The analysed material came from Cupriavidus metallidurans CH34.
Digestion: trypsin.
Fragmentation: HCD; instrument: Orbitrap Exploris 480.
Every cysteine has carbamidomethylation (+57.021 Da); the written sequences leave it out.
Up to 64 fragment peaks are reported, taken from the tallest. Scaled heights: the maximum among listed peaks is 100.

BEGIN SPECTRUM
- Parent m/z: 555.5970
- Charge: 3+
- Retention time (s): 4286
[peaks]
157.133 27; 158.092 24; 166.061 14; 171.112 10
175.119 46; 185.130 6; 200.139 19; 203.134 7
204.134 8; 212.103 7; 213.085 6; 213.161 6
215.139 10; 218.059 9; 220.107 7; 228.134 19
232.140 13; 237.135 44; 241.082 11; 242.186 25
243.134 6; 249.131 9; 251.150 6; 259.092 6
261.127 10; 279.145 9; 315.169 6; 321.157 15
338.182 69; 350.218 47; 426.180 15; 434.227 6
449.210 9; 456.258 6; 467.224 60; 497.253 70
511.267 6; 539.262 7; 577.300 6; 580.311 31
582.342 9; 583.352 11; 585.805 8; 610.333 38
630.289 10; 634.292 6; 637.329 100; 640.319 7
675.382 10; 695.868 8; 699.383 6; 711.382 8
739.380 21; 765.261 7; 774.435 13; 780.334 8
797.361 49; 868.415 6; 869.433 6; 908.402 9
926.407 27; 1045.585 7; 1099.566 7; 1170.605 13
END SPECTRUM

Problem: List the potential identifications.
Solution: VHIM[+15.9949]LEECGLEYR
Reliability: 0.99
Alternative assignments: none

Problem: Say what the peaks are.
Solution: 175.12 [y_1], 338.18 [y_2], 467.22 [y_3], 580.31 [y_4], 637.33 [y_5], 797.36 [y_6], 926.41 [y_7], 237.14 [b_2], 350.22 [b_3], 497.25 [b_4], 249.13 [b_4²⁺], 610.33 [b_5], 739.38 [b_6], 868.42 [b_7], 158.09 [y_1-NH3], 321.16 [y_2-NH3], 449.21 [y_3-H2O], 780.33 [y_6-NH3], 908.40 [y_7-H2O], 675.38 [b_6-CH4SO], 582.34 [a_5], 711.38 [a_6], 171.11 [internal GL], 215.14 [internal LE-CO], 218.06 [internal CG], 241.08 [internal EE-H2O], 243.13 [internal LE], 251.15 [internal HI], 259.09 [internal EE], 261.13 [internal IM[+15.9949]], 511.27 [internal HIM[+15.9949]L]

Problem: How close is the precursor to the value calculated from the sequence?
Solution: The calculated value is m/z 555.5972, and the resulting error is -0.4 ppm.

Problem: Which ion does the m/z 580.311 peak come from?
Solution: The identity of the m/z 580.311 peak is y_4: the last 4 residues (LEYR), charge 1+.